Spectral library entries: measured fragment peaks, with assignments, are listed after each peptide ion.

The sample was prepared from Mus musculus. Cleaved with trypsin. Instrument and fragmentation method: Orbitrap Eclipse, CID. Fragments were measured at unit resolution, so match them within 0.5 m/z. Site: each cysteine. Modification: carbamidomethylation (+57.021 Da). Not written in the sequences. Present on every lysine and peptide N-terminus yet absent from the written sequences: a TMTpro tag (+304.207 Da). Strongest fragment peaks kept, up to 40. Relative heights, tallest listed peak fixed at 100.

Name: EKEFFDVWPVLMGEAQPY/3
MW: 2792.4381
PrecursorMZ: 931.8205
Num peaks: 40
279.11 4 y2
407.30 2 y3
433.49 1
642.47 2
667.61 3
710.88 3
711.62 2
751.75 1
752.54 10 b7^2+
753.26 7
758.11 2
773.03 2
790.36 1
826.45 3
827.02 2
827.52 2
833.34 3
844.76 2
845.80 31 b8^2+
870.57 2
905.98 2
908.43 2
943.97 3 b10^2+
1000.17 6 b11^2+
1000.99 3
1010.92 2
1065.61 5 b12^2+
1066.17 6
1066.80 2
1094.60 3
1104.43 3 y10
1105.64 2
1158.50 4 b14^2+
1194.37 11 b15^2+
1224.73 1
1244.55 2
1258.52 100 b16^2+
1259.36 11
1259.94 2
1291.55 2
Probability correct: 99%

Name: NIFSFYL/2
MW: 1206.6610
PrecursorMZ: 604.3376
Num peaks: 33
295.20 14 y2
311.19 1
418.59 1
434.28 1
442.12 3 y3
443.25 1 y3 isotope
448.41 26
451.34 4
457.32 14
491.10 1
524.87 7
529.74 3
532.32 2
538.93 100
539.90 2
564.28 2
568.09 1
586.36 2
595.38 5 precursor-18^2+
630.51 1
671.74 1
676.34 2
679.48 4 b3
680.77 2
729.44 1
748.47 2 b4-18
766.52 4 b4
892.78 4
895.86 1
913.52 59 b5
914.28 3
914.77 2
1076.62 3 b6
Probability correct: 99%